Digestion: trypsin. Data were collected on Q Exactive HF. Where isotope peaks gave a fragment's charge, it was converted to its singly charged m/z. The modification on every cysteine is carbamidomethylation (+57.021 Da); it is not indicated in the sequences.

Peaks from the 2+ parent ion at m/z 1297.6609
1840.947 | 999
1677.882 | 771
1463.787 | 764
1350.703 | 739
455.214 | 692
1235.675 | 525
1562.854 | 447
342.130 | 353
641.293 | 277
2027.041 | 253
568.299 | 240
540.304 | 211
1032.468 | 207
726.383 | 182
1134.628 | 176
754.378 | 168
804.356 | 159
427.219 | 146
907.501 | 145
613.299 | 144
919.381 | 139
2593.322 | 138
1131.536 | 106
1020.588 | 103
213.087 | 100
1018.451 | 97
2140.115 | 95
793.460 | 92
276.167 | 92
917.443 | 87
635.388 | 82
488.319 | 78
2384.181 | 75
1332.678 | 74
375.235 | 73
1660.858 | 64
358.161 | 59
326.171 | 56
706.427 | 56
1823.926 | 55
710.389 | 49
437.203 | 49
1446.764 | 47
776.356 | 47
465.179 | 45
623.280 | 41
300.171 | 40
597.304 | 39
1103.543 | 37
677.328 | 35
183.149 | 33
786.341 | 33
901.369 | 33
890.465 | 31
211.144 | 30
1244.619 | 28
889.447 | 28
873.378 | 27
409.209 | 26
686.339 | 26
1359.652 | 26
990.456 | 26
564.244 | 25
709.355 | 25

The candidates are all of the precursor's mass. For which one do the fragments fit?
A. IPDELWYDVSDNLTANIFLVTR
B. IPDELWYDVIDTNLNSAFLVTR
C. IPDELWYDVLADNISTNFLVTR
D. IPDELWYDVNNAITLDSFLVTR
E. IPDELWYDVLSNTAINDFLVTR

Final answer: B, IPDELWYDVIDTNLNSAFLVTR.

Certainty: 0.99
Annotation:
- y2, 276.167
- y3, 375.235
- y4, 488.319
- y5, 635.388
- y6, 706.427
- y7, 793.460
- y8, 907.501
- y9, 1020.588
- y10, 1134.628
- y11, 1235.675
- y12, 1350.703
- y13, 1463.787
- y14, 1562.854
- y15, 1677.882
- y16, 1840.947
- y17, 2027.041
- y18, 2140.115
- y20, 2384.181
- b2, 211.144
- b3, 326.171
- b4, 455.214
- b5, 568.299
- b6, 754.378
- b7, 917.443
- b8, 1032.468
- b9, 1131.536
- b10, 1244.619
- b11, 1359.652
- y13-NH3, 1446.764
- y15-NH3, 1660.858
- y16-NH3, 1823.926
- b4-H2O, 437.203
- a2, 183.149
- a4, 427.219
- a5, 540.304
- a6, 726.383
- a7, 889.447
- a9, 1103.543
- internal PD, 213.087
- internal LW, 300.171
- internal PDE, 342.130
- internal DEL, 358.161
- internal WYD, 465.179
- internal WYDV, 564.244
- internal PDELW, 641.293
- internal PDELWY, 804.356